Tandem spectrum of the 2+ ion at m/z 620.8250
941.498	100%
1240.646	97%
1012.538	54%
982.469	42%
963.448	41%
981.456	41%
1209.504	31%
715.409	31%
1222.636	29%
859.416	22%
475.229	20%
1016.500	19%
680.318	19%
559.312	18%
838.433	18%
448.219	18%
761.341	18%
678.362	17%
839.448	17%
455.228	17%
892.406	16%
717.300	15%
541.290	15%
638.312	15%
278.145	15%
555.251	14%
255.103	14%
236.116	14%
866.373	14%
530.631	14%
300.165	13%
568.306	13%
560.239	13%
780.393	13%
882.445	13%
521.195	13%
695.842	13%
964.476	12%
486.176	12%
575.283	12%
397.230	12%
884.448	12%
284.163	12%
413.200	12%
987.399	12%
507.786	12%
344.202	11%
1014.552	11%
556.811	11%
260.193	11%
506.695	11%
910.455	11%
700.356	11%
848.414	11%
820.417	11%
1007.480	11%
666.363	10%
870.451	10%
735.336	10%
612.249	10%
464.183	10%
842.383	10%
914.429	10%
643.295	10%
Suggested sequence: EVAPERPSDLK
Posterior probability: 0.95
Other candidates: none close
Modified residues: none
Elemental formula: C53H89N15O19
Precursor error: -8.4 ppm
Intensity explained: 36%
Backbone bonds with an ion: 5 of 10
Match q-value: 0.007
Precursor neutral mass: 1239.635 Da
Stretches of unproven order: E1-V2, P4-E5, P7-D9, L10-K11
Labelled peaks: 260.193 -> y2; 413.200 -> internal PSDL; 541.290 -> y5-H2O; 559.312 -> y5; 715.409 -> y6; 848.414 -> b8-H2O; 941.498 -> y8; 963.448 -> b9-H2O; 981.456 -> b9; 1012.538 -> y9; 1240.646 -> parent

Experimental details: The sample was taken from Mus musculus. Experimental condition: material: sperm from caudal epididymis; time: 8 weeks old; multiplexed genotypes: Tmem232 knockout and wild type. Proteolysis was carried out with trypsin. The mass spectrometer used for acquisition was timsTOF Pro. The peak lists were processed by MaxQuant, which moves fragments of known charge to their 1+ m/z.